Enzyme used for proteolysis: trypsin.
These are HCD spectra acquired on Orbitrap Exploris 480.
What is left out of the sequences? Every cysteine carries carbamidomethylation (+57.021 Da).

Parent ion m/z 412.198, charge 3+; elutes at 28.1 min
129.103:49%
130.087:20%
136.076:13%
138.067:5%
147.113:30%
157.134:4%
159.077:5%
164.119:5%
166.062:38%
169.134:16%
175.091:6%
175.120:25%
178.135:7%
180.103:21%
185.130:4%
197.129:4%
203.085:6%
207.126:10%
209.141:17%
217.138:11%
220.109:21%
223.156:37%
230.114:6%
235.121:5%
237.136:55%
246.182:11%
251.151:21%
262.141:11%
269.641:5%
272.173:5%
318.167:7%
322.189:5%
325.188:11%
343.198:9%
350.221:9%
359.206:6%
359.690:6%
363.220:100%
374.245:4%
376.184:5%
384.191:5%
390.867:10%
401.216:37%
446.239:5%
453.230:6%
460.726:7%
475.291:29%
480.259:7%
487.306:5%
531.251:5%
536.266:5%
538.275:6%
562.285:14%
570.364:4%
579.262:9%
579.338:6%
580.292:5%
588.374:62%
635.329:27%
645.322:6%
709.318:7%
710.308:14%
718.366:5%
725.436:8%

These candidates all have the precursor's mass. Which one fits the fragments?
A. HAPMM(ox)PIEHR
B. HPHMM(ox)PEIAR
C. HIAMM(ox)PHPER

The peptide is HIAMM(ox)PHPER (C).

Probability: 90%
Lower-ranked matches: HIAM(ox)MPHPER, 10%
Peak identities, taking the likeliest candidate:
401.216 → y3
223.156 → a2
635.329 → y5
175.120 → y1
251.151 → b2
390.867 → parent-CH4SO^3+
318.167 → y5^2+
538.275 → y4
453.230 → b4
718.366 → y6-CH4SO
269.641 → y4^2+
536.266 → b5-CH4SO
322.189 → b3
384.191 → y3-NH3
Likely co-fragmented peptide: VHITQVK (2+, m/z 412.75): y1 147.113, b2 237.136, y2 246.182, b3 350.221, y4 475.291, y5 588.374, y6 725.436